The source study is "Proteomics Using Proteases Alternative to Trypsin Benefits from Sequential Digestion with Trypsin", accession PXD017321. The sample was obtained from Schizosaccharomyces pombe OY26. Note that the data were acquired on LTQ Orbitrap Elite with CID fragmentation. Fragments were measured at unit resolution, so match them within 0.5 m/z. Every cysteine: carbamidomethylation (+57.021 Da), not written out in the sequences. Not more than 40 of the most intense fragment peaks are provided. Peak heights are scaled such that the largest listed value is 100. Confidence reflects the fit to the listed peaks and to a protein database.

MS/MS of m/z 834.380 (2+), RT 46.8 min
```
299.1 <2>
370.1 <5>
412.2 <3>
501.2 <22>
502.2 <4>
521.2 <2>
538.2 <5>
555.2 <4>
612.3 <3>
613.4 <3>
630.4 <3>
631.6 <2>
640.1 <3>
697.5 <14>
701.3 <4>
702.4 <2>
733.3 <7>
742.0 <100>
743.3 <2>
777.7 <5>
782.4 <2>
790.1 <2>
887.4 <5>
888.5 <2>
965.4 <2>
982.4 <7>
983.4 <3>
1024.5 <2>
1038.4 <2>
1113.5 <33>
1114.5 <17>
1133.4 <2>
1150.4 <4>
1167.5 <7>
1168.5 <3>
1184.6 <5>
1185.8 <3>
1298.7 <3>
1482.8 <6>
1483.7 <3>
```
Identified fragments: y5 at 501.2, y6 +E at 630.4, y7 +A at 701.3, y9 +GE at 887.4, y11 +PE at 1113.5, y12 +A at 1184.6, y13 +N at 1298.7, y15 +PS at 1482.8, y15^2 at 742.0, b4 at 370.1, b6 +NA at 555.2, b11 at 1038.4, b12 +E at 1167.5, y6-18 at 612.3, b6-17 at 538.2, b12-17 at 1150.4, y5 isotope at 502.2, y7 isotope at 702.4, y9 isotope at 888.5, y11 isotope at 1114.5, b12 isotope at 1168.5, y12 isotope at 1185.8, y15 isotope at 1483.7
Interpretation: NAPSNAPEGEAEPKADA, probability 99%
Modifications: none; Formula: C68H106N20O29; Monoisotopic mass: 1666.7435 Da; Share of listed intensity explained: 80%; Backbone bonds with an ion: 8 of 16; Protein match: Checkpoint signal transducer rad24 (rad24, P42656); Location: 254-270